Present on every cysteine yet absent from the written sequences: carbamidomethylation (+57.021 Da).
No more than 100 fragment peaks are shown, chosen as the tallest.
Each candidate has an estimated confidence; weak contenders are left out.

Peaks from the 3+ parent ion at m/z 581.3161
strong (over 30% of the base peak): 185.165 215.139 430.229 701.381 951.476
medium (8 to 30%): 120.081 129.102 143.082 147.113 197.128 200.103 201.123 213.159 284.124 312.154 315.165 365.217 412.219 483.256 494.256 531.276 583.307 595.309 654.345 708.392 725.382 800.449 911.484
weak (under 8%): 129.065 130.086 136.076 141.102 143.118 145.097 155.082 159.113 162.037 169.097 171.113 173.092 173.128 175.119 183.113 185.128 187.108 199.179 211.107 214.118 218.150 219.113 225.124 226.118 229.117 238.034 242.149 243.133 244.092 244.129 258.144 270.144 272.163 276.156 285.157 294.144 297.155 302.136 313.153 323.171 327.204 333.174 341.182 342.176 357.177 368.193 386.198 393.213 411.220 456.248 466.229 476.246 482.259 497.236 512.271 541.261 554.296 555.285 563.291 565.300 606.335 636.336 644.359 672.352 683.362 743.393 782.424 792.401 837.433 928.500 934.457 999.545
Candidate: ELSVTAAAAQVGLTPGEK 99%
Modifications: none
Calculated mass: 1740.9258 Da
Precursor mass error: +0.4 ppm
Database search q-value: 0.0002
Protein's organism: Mus musculus
Stretches of unproven order: E1-L2, S3-A7
Identified fragments: [(430.229, "y4+"), (701.381, "y7+"), (215.139, "a2+"), (800.449, "y8+"), (531.276, "y5+"), (129.102, "y1-H2O+"), (200.103, "internal AQ"), (284.124, "internal PGE"), (147.113, "y1+"), (654.345, "b7-H2O+"), (412.219, "y4-H2O+"), (312.154, "b3-H2O+"), (725.382, "b8-H2O+"), (201.123, "internal LS"), (315.165, "y3-H2O+"), (911.484, "y9-NH3+"), (583.307, "b6-H2O+"), (143.082, "internal AA"), (644.359, "y6+"), (155.082, "internal PG"), (183.113, "internal LS-H2O"), (173.092, "internal TA"), (411.220, "b4-H2O+"), (244.129, "internal TAA"), (243.133, "b2+"), (512.271, "b5-H2O+"), (159.113, "internal SV-CO"), (999.545, "y10+"), (333.174, "y3+"), (214.118, "internal AAA"), (226.118, "internal TAA-H2O"), (672.352, "b7+"), (258.144, "y2-H2O+"), (143.118, "internal GL-CO"), (276.156, "y2+"), (928.500, "y9+"), (145.097, "internal TA-CO"), (130.086, "y1-NH3+"), (173.128, "internal LS-CO"), (169.097, "internal SV-H2O"), (187.108, "internal SV"), (456.248, "y9-NH3++"), (743.393, "b8+"), (171.113, "internal GL"), (342.176, "internal AAAQ"), (225.124, "b2-H2O+"), (285.157, "internal QVG")]

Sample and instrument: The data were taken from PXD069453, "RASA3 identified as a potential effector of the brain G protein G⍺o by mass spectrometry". Species of origin: Mus musculus. Sample details: material: whole brain lysate immunoprecipitate; treatment: anti-Gαo IP, GTPγS; dose: 100 µM nucleotide; extract: gel plug in-gel tryptic digest. The protease used was trypsin. Instrument used: Q Exactive Plus.